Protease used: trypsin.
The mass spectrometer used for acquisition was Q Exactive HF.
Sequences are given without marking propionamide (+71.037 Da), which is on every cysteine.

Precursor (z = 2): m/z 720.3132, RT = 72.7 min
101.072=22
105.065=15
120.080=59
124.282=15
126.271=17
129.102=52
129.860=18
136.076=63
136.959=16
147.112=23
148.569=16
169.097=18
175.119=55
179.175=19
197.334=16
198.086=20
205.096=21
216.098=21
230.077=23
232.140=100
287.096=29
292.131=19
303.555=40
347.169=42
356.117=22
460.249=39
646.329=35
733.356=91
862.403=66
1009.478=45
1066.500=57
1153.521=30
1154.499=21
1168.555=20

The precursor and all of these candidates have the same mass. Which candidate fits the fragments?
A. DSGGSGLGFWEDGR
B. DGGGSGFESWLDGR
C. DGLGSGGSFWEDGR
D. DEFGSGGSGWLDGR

B = DGGGSGFESWLDGR.

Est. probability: 99%
Annotated peaks: [(175.119, "y1"), (232.140, "y2"), (347.169, "y3"), (460.249, "y4"), (646.329, "y5"), (733.356, "y6"), (862.403, "y7"), (1009.478, "y8"), (1066.500, "y9"), (1153.521, "y10"), (230.077, "b3"), (287.096, "b4"), (356.117, "b5-H2O"), (205.096, "GF internal"), (292.131, "SGF internal"), (120.080, "imm F")]